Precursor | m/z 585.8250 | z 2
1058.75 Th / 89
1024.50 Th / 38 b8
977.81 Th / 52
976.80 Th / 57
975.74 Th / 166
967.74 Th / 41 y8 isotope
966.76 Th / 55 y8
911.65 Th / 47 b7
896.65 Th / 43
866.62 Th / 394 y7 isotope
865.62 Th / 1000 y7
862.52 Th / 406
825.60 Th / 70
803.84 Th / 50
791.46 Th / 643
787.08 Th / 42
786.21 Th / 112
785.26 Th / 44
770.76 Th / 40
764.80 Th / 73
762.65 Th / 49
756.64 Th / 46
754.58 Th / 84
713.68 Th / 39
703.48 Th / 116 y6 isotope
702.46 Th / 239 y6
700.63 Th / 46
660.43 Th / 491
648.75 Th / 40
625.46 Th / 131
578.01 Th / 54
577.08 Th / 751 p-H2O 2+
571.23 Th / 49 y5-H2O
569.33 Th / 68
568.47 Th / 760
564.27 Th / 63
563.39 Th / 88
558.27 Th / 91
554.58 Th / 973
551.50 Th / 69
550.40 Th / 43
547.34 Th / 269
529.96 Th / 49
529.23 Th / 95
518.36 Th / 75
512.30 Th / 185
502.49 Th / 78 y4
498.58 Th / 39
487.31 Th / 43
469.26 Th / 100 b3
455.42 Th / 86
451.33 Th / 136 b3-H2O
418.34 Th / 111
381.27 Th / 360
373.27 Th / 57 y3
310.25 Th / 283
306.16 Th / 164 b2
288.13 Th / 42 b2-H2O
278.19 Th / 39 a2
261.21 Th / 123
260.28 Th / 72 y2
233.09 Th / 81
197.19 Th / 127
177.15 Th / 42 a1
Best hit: (+57.02)-FTYLSEILK
Estimated probability: 0.45
Close rivals: something else, 0.55
Neutral mass: 1169.635 Da

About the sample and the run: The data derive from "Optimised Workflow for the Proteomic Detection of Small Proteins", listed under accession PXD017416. The sample was obtained from Bacillus subtilis subsp. subtilis str. 168. Conditions of this sample: strain: 168 trp+; material: cells; extract: trypsin digest; method: LTQ Orbitrap Elite, CID. The digesting enzyme was trypsin. MS2 fragmentation method: CID. Expect fragment mass errors of up to 0.5 m/z.